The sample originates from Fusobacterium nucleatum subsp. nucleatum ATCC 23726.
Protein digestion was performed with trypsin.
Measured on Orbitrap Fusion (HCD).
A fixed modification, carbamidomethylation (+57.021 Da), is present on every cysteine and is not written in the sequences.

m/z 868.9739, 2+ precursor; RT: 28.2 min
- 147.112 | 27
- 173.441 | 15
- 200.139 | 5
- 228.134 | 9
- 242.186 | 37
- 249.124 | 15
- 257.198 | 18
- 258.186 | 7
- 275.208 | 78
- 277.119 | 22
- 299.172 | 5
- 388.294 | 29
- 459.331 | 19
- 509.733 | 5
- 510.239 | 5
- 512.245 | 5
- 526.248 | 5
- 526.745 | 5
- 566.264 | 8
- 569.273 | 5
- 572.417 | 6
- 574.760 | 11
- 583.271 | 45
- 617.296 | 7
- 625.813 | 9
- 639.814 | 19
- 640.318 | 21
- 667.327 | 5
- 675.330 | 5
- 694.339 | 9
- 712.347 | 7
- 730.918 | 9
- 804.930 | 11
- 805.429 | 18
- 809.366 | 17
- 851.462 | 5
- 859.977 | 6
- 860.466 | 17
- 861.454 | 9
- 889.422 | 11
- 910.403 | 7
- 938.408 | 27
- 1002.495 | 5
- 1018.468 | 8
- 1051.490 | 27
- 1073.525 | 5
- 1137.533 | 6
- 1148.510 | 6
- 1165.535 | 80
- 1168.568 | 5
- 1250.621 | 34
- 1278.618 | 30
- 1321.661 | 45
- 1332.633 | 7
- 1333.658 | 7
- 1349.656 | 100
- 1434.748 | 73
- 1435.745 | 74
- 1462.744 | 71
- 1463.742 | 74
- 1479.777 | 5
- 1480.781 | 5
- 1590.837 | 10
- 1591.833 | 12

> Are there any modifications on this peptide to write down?
No, there is none to report.

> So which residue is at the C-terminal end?
Lysine, symbol K.

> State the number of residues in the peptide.
Length: 14 residues.

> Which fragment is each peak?
147.112 -> y1 +K, 275.208 -> y2 +K, 388.294 -> y3 +L, 459.331 -> y4 +A, 572.417 -> y5 +L, 730.918 -> y12++, 277.119 -> b2 +FE, 694.339 -> b5 +FNR, 809.366 -> b6 +D, 938.408 -> b7 +E, 1051.490 -> b8 +L, 526.248 -> b8++, 1165.535 -> b9 +N, 583.271 -> b9++, 1278.618 -> b10 +L, 639.814 -> b10++, 1349.656 -> b11 +A, 675.330 -> b11++, 1462.744 -> b12 +L, 1590.837 -> b13 +K, 257.198 -> y2-H2O, 1148.510 -> b9-NH3, 574.760 -> b9-NH3++, 1332.633 -> b11-NH3, 249.124 -> a2, 1137.533 -> a9, 1250.621 -> a10, 1321.661 -> a11, 1434.748 -> a12, 859.977 -> prec-H2O++, 860.466 -> prec-NH3++, 200.139 -> int LN-CO, 228.134 -> int LN, 242.186 -> int LK, 299.172 -> int NLA, 526.745 -> b8++ isotope, 640.318 -> b10++ isotope, 1435.745 -> a12 isotope, 1463.742 -> b12 isotope, 1591.833 -> b13 isotope

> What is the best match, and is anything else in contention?
FEFNRDELNLALKK - very strong, 99%

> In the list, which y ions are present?
y1, y2, y3, y4, y5 and y12.

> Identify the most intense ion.
The peak at m/z 1349.656 belongs to b11, i.e. the first 11 residues (FEFNRDELNLA), charge 1+.

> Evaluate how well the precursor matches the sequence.
m/z calculated: 868.9701. Resulting error: +4.3 ppm.